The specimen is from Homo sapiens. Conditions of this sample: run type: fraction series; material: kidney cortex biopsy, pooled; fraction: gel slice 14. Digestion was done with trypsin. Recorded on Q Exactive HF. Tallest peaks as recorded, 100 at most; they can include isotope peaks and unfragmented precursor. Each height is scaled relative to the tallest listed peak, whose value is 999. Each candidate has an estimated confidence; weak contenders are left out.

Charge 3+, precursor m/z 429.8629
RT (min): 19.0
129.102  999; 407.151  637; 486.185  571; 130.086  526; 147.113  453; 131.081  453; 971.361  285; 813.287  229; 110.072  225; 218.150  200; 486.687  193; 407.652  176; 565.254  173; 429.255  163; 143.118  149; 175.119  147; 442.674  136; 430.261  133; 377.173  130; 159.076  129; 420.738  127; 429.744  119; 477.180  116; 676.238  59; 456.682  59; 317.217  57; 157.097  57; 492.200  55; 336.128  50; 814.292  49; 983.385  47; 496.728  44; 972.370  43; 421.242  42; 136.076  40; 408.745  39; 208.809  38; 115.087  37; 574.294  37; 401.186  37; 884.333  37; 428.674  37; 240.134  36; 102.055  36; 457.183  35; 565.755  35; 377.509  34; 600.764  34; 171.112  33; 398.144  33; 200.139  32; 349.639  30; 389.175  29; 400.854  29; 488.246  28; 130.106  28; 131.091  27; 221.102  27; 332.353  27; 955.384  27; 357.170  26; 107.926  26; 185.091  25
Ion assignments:
| m/z | ion |
|---|---|
| 147.113 | y1 +K |
| 218.150 | y2 +A |
| 317.217 | y3 +V |
| 496.728 | y8^2 |
| 565.254 | y9^2 +H |
| 377.173 | y9^3 |
| 400.854 | y10^3 +A |
| 159.076 | b2 +SA |
| 971.361 | b8 |
| 486.185 | b8^2 |
| 129.102 | y1-H2O |
| 130.086 | y1-NH3 |
| 200.139 | y2-H2O |
| 477.180 | b8-H2O^2 |
| 131.081 | a2 |
| 143.118 | int VA-CO |
| 171.112 | int VA |
| 102.055 | Imm-E |
| 110.072 | Imm-H |
| 130.106 | y1-H2O iso1 |
| 131.091 | y1-NH3 iso1 |
| 377.509 | y9^3 iso1 |
| 401.186 | y10^3 iso1 |
| 486.687 | b8^2 iso1 |
| 565.755 | y9^2 iso1 |
| 972.370 | b8 iso1 |
Candidate peptides:
- SAHRDC[Carbamidomethyl]EDVAK (0.99)
Modifications: carbamidomethylation on C6 | Molecular formula: C50H82N18O20S | Mass error: -0.4 ppm | Matched intensity: 63% | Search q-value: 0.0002 | Protein match: Armadillo repeat-containing protein 6 (ARMC6, Q6NXE6) | Residues: 466-476 | Protein's organism: Homo sapiens